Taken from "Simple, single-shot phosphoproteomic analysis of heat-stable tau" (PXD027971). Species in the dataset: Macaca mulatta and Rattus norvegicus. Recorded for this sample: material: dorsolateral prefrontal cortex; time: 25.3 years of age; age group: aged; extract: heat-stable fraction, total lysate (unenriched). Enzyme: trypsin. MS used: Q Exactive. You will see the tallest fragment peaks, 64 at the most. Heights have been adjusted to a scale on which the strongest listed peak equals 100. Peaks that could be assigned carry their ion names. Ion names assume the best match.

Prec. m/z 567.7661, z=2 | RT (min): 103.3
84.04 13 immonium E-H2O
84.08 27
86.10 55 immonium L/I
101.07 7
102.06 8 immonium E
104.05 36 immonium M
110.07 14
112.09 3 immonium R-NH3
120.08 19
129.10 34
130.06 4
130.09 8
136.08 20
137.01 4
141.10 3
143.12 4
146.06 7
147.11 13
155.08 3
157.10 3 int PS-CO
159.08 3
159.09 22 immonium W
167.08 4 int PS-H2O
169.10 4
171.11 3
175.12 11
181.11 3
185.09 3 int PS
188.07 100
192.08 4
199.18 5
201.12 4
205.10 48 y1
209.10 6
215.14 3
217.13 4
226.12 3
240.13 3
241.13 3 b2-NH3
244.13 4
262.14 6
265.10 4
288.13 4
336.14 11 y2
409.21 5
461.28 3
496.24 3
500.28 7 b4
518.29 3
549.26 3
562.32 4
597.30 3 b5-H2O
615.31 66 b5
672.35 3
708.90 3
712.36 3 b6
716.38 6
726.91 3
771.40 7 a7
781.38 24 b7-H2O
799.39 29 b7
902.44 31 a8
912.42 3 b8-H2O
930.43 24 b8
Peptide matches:
1. TRLEDPSMW (confidence 0.99)
Modified residues: none
Molecular formula: C49H75N13O16S
Calculated mass: 1133.5175 Da
Mass error: +0.1 ppm
Intensity explained: 52%
Cleavages seen: 5 of 8
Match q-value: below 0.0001
Observed mass: 1133.518 Da
Order taken from the database: T1-E4